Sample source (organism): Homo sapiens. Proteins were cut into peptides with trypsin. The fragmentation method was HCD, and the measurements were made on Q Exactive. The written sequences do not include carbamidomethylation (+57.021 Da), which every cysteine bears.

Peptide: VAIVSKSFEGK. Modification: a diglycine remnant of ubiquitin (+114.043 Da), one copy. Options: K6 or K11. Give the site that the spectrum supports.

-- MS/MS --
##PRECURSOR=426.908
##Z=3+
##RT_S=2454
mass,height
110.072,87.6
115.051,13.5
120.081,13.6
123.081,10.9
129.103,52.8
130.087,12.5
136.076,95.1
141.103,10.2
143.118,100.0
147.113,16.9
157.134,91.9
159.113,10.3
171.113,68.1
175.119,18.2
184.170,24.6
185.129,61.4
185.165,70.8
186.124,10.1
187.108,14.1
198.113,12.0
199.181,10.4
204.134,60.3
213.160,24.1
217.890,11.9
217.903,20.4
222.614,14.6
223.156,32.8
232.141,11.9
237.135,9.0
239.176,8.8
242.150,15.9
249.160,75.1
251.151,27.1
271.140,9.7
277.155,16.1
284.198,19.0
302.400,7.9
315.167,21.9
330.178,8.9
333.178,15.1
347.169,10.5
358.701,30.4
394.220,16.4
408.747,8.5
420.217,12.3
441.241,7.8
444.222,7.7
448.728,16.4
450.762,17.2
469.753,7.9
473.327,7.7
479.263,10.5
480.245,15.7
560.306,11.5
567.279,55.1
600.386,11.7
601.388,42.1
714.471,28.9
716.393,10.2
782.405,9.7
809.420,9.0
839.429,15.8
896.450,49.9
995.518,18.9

Answer: K6 (VAIVSK[+114.0429]SFEGK). Ion evidence (y1 at 147.113, y2 at 204.134 and y5 at 567.279) fits K6, not K11.

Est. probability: 0.99
Fragment assignments: y1 147.113; y2 204.134; y3 333.178; y4 480.245; y5 567.279; y6 809.420; y7 896.450; y7++ 448.728; y8 995.518; b2 171.113; b3 284.198; y1-H2O 129.103; y1-NH3 130.087; y2-H2O 186.124; y2-NH3 187.108; y3-H2O 315.167; a2 143.118; immonium F 120.081